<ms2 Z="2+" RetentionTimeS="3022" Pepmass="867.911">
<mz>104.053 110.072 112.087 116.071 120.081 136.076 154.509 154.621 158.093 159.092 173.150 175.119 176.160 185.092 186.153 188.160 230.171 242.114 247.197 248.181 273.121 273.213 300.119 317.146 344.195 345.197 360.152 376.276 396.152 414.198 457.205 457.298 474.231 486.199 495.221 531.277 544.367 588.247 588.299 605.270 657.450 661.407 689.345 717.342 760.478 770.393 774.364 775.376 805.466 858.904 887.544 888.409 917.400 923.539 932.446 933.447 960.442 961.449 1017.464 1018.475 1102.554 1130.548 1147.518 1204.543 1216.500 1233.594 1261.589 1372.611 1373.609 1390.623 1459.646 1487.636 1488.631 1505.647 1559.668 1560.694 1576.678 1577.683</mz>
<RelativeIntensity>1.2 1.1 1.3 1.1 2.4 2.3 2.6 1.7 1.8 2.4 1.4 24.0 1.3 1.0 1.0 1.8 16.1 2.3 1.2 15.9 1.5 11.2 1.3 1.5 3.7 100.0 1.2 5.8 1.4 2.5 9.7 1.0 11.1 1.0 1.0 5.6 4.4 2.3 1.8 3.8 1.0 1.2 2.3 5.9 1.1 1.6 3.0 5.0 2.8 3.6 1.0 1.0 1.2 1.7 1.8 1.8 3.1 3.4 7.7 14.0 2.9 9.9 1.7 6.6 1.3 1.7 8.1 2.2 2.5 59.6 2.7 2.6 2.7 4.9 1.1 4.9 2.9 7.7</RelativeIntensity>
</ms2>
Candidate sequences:
1. (+229.16)-N(+0.98)WGEGWGLMPSDR	secure
PTMs: a TMT 6/10/11-plex tag on the N-terminus and deamidation on N1 | Molecular formula: C74[13C]4H112N19[15N]O23S | Theoretical neutral mass: 1733.8034 Da | Explained intensity: 76% | Protein match: Alpha-amylase 1 (Amy1, P00687) | Taxon: Mus musculus | Measured neutral mass: 1733.807 Da
Assignments: y1 (175.119) | y4 (474.231) | y5 (605.270) | y7 (775.376) | y8 (961.449) | y9 (1018.475) | y10 (1147.518) | y11 (1204.543) | y12 (1390.623) | b1 (345.197) | b2 (531.277) | b3 (588.299) | b4 (717.342) | b5 (774.364) | b6 (960.442) | b7 (1017.464) | b8 (1130.548) | b9 (1261.589) | b12 (1560.694) | y1-NH3 (158.093) | y2-NH3 (273.121) | y3-NH3 (360.152) | y4-NH3 (457.205) | y5-NH3 (588.247) | y12-H2O (1372.611) | a4 (689.345) | a6 (932.446) | a8 (1102.554) | a9 (1233.594) | precursor-H2O++ (858.904) | int(PS) (185.092) | int(PSD) (300.119) | imm. M (104.053) | imm. R-NH3 (112.087) | imm. W (159.092) | tag ion (230.171) | a6 M+1 (933.447) | y12-H2O M+1 (1373.609)

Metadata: The sample comes from Mus musculus. Plasma depleted of albumin, transferrin and IgG, TMT 10-plex labelled, peptides fractionated by HiRIEF (IPG 3-10), then LC-MS/MS on Q Exactive HF. The proteins underwent trypsin digestion. Mass spectrometer: Q Exactive HF. Fragmentation method: HCD.